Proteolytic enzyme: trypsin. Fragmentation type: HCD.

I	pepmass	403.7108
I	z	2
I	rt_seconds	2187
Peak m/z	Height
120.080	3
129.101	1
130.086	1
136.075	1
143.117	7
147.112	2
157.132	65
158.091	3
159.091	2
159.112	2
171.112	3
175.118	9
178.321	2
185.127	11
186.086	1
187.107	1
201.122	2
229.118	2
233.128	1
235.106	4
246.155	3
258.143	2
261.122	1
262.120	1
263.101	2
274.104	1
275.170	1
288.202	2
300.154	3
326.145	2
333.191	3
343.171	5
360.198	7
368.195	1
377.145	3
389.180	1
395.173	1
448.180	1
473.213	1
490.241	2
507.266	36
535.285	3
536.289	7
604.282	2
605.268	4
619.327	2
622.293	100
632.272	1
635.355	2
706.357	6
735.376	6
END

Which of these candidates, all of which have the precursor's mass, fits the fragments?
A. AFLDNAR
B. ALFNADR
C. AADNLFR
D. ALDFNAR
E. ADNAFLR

D, ALDFNAR.

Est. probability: 0.99
Peaks accounted for:
175.12,y1
246.16,y2
360.20,y3
507.27,y4
622.29,y5
735.38,y6
368.20,y6(2+)
185.13,b2
300.15,b3
158.09,y1-NH3
343.17,y3-NH3
490.24,y4-NH3
604.28,y5-H2O
605.27,y5-NH3
157.13,a2
186.09,int NA
201.12,int LD-CO
229.12,int LD
235.11,int DF-CO
262.12,int FN
263.10,int DF
377.15,int DFN
448.18,int DFNA
120.08,imm. F